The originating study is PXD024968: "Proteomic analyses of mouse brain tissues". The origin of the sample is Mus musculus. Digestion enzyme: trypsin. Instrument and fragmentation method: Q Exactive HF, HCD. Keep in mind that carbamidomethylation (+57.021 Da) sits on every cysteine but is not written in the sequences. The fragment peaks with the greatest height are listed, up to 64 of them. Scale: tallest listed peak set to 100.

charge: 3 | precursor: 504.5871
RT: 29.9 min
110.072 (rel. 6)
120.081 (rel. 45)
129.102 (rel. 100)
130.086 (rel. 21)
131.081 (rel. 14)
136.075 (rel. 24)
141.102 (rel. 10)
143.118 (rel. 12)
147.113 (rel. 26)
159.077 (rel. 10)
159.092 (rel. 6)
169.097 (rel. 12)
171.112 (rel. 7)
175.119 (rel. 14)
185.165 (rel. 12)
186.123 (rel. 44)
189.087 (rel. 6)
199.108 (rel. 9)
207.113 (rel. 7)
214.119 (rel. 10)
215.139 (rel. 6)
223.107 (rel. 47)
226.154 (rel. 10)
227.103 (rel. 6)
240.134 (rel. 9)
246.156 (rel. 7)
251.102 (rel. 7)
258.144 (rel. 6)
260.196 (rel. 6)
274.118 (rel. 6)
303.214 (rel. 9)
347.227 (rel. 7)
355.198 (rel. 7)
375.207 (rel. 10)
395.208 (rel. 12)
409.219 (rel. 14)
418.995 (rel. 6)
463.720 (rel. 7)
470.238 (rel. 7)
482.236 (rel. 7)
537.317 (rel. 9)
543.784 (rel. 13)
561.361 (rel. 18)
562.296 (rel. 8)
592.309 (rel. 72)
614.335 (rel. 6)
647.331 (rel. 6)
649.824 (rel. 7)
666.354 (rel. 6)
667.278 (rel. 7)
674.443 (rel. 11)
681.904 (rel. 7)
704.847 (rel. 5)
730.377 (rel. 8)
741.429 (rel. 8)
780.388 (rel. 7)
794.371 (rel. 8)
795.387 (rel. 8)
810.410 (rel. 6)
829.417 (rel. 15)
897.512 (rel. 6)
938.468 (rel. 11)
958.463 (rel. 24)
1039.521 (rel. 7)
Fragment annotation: y1+ (175.119) | y2+ (246.156) | y3+ (409.219) | y4+ (537.317) | y5+ (666.354) | y6+ (829.417) | y7+ (958.463) | y8++ (543.784) | y9++ (592.309) | y9+++ (395.208) | y10++ (649.824) | b2+ (214.119) | a2+ (186.123) | internal PKE (355.198) | imm Y (136.075)
Peptide matches:
  NVDPKEYEKYAR | high, 99%
Calculated mass: 1510.7416 Da
Mass error: -1.4 ppm
Intensity explained: 32%
Bond coverage: 10 of 11
Protein match: Titin (Ttn, A2ASS6)
Position in protein: 9473-9484
Species: Mus musculus
Measured neutral mass: 1510.739 Da
Stretches of unproven order: N1-V2